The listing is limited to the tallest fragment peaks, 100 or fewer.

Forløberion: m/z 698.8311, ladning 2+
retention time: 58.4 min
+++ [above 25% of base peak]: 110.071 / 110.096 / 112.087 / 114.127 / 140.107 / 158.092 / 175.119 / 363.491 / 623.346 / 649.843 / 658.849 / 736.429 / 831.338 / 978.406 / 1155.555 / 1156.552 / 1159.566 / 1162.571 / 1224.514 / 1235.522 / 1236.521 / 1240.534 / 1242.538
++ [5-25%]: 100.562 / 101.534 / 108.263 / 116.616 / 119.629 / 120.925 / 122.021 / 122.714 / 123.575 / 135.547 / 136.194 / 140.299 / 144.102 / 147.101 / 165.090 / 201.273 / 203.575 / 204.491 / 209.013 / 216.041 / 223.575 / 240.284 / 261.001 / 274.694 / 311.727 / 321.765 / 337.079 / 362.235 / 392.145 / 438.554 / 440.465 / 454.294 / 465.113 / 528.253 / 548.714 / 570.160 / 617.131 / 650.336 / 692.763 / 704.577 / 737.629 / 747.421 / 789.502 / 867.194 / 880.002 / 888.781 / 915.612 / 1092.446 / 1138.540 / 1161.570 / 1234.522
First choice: [TMTpro]-NFGLY[Phospho]NER 99%
Chemical formula: C53[13C]7H91N14[15N]2O20P
Calculated mass: 1395.6509 Da
Mass error: -2.3 ppm
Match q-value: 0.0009
Protein match: Aspartate aminotransferase, cytoplasmic (GOT1, P17174)
Protein positions: 260-267
Organism: Homo sapiens
Precursor neutral mass: 1395.648 Da
Ions assigned: imm R-17 (112.087); y(1)-17 (158.092); y(1) (175.119); imm Y(ph) (216.041); b(3) (623.346); prec-98^2 (649.843); b(4) (736.429); y(6) (831.338); y(7) (978.406)

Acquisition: The sample was sourced from Homo sapiens. The study asks how KRAS-mutant pancreatic cancer cells adapt to (K)RAS inhibitors, using temporal phosphotyrosine profiling after treatment of cell lines and patient-derived models. Treatment time points are multiplexed with TMT, so each run holds several conditions of one model. Sample details: strain: SU.86.86; material: pancreatic cancer cells. Digested with trypsin. Spectra were acquired by HCD fragmentation; the instrument was Orbitrap Exploris 480.